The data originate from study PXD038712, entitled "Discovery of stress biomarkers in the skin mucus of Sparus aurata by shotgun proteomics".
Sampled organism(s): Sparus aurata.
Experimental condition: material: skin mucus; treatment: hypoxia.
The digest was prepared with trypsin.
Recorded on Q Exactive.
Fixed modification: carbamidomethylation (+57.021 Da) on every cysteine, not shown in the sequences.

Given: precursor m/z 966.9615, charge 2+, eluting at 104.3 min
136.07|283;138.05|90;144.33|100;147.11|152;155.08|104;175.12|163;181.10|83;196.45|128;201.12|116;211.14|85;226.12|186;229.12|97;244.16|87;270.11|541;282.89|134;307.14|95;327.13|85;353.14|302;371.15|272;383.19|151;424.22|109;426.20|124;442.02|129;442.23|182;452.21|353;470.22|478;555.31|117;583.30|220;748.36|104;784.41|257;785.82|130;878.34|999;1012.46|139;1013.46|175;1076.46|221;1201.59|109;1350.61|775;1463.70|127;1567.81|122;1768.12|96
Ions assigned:
136.07,immonium Y
147.11,y1
155.08,b2
201.12,TV internal
211.14,IP internal
226.12,PQ internal
270.11,b3
307.14,y2
353.14,b4-H2O
371.15,b4
442.23,a5
452.21,b5-H2O
470.22,b5
555.31,a6
583.30,b6
878.34,y7
1350.61,y11
1463.70,y12
Leading candidate: PGDTVIPLYVPQCGECK
Assignment confidence: near certain
Mods: only the fixed ones | Theoretical neutral mass: 1931.9121 Da | Error: -1.9 ppm | Explained intensity: 66% | Bonds covered: 8 of 16 | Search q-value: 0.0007 | Order not shown by the fragments: P1-G2, P7-V10, P11-E15